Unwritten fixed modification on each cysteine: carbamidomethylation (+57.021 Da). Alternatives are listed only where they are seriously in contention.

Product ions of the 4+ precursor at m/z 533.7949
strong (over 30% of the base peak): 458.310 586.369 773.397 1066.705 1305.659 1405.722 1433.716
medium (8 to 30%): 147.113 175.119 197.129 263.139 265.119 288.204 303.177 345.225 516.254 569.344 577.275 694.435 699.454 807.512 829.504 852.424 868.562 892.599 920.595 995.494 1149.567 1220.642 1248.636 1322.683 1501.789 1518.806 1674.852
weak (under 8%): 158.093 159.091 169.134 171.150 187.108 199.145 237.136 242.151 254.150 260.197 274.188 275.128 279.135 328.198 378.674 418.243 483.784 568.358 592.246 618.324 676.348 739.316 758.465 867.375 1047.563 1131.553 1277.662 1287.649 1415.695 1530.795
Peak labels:
y1+ +R: 175.119
y2+ +V: 274.188
y3+ +A: 345.225
y4+ +I: 458.310
y5+ +Q: 586.369
y6+ +I: 699.454
y11++: 569.344
b8+: 995.494
b10+ +PG: 1149.567
b11+ +V: 1248.636
b12+ +G: 1305.659
b13+ +Q: 1433.716
b15+ +IQ: 1674.852
y1-NH3+: 158.093
y3-NH3+: 328.198
b10-H2O+: 1131.553
b12-H2O+: 1287.649
b13-H2O+: 1415.695
a11+: 1220.642
a12+: 1277.662
a13+: 1405.722
int. QI: 242.151
int. PGV: 254.150
Candidates, best first:
#1 ETERPRPEPGVGQIQIAVR 99%
Elemental formula: C91H154N30O29; Precursor error: +0.3 ppm; Explained intensity: 51%; Organism: Streptomyces rimosus

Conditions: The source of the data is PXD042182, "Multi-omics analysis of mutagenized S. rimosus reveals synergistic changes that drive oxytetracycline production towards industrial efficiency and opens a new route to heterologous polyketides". This sample is of Streptomyces rimosus subsp. rimosus origin. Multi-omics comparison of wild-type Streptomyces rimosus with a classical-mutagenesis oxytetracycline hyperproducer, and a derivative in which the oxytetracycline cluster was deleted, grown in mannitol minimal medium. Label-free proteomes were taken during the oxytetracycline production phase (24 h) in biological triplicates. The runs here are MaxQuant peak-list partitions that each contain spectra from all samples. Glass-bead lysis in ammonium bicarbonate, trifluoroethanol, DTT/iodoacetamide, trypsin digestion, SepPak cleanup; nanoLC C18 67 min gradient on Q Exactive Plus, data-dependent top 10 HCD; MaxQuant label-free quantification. Conditions of this sample: material: cells. Cleaved with trypsin. Charge deconvolution was applied to those fragments whose charge was readable.